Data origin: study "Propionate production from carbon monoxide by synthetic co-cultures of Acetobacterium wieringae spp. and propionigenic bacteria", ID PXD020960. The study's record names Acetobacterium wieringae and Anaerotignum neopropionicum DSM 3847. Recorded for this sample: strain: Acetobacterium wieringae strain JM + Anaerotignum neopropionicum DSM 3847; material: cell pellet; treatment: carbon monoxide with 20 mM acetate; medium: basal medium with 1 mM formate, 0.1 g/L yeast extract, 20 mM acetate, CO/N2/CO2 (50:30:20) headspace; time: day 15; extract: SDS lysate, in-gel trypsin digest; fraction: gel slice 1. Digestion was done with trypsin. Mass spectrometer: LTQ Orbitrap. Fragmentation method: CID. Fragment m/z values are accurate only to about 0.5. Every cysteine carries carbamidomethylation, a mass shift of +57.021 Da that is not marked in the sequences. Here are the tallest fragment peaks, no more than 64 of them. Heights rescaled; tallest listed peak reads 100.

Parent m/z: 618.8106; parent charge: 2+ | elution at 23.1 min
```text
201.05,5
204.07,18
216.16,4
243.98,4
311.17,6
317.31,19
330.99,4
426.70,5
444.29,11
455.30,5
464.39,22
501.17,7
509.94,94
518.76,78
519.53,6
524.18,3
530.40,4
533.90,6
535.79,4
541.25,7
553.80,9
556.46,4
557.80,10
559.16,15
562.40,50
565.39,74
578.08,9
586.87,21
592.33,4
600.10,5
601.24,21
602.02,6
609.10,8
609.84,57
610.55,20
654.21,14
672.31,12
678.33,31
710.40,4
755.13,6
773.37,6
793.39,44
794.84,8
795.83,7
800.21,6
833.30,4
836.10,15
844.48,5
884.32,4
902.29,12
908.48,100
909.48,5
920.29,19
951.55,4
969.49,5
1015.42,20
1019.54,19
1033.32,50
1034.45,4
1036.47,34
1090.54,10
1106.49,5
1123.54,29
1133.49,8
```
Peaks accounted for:
* 204.07 = y(2) +GK
* 317.31 = y(3) +I
* 464.39 = y(4) +M(ox)
* 565.39 = y(5) +T
* 678.33 = y(6) +I
* 793.39 = y(7) +D
* 908.48 = y(8) +D
* 1036.47 = y(9) +Q
* 518.76 = y(9)++
* 1123.54 = y(10) +S
* 562.40 = y(10)++
* 201.05 = b(2) +IS
* 444.29 = b(4) +QD
* 559.16 = b(5) +D
* 672.31 = b(6) +I
* 773.37 = b(7) +T
* 920.29 = b(8) +M(ox)
* 1033.32 = b(9) +I
* 1090.54 = b(10) +G
* 1019.54 = y(9)-NH3
* 1106.49 = y(10)-NH3
* 311.17 = b(3)-H2O
* 541.25 = b(5)-H2O
* 654.21 = b(6)-H2O
* 902.29 = b(8)-H2O
* 1015.42 = b(9)-H2O
* 609.84 = precursor-H2O++
* 610.55 = precursor-NH3++
* 909.48 = y(8) M+1
* 1034.45 = b(9) M+1
Best candidate: ISQDDITM(ox)IGK [50%]; or ISQDDLTM(ox)IGK [50%]
These differ only by I and L, which have the same mass.
Precursor neutral mass: 1235.607 Da